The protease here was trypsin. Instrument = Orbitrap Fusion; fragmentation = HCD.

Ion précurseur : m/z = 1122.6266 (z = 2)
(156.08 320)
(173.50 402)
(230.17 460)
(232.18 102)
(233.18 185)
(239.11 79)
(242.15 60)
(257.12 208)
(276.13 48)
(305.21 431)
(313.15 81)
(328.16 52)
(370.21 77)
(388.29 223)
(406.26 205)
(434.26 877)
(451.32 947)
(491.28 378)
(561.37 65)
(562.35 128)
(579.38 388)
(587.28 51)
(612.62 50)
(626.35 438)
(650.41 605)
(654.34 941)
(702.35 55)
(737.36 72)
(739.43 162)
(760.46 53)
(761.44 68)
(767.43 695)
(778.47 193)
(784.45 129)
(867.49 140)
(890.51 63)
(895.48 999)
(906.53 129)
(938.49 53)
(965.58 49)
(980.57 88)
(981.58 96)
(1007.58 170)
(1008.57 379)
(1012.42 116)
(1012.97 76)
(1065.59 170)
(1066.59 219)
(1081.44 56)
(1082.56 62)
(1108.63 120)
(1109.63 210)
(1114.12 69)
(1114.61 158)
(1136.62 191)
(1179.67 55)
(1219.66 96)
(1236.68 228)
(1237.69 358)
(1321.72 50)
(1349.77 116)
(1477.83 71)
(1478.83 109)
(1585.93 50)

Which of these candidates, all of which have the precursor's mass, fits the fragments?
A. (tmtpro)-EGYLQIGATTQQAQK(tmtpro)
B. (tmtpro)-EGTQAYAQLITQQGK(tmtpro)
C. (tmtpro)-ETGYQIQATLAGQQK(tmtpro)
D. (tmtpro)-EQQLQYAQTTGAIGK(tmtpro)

Option A. Matched fragment ions of the b and y series: 19 for A, 3 for B, 3 for C and 2 for D.

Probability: 99%
Peak annotations: 451.32 = y_1 +K(tmtpro), 579.38 = y_2 +Q, 650.41 = y_3 +A, 778.47 = y_4 +Q, 906.53 = y_5 +Q, 1007.58 = y_6 +T, 1108.63 = y_7 +T, 1179.67 = y_8 +A, 1236.68 = y_9 +G, 1349.77 = y_10 +I, 1477.83 = y_11 +Q, 434.26 = b_1 +(tmtpro)-E, 491.28 = b_2 +G, 654.34 = b_3 +Y, 767.43 = b_4 +L, 895.48 = b_5 +Q, 1008.57 = b_6 +I, 1065.59 = b_7 +G, 1136.62 = b_8 +A, 561.37 = y_2-H2O, 562.35 = y_2-NH3, 760.46 = y_4-H2O, 761.44 = y_4-NH3, 1219.66 = b_9-H2O, 406.26 = a_1, 626.35 = a_3, 739.43 = a_4, 867.49 = a_5, 980.57 = a_6, 1114.12 = prec-NH3++, 242.15 = internal LQ, 257.12 = internal QQ, 328.16 = internal QQA, 370.21 = internal QIGA, 305.21 = tag ion, 981.58 = a_6 13C, 1066.59 = b_7 13C, 1114.61 = prec-NH3++ 13C, 1478.83 = y_11 13C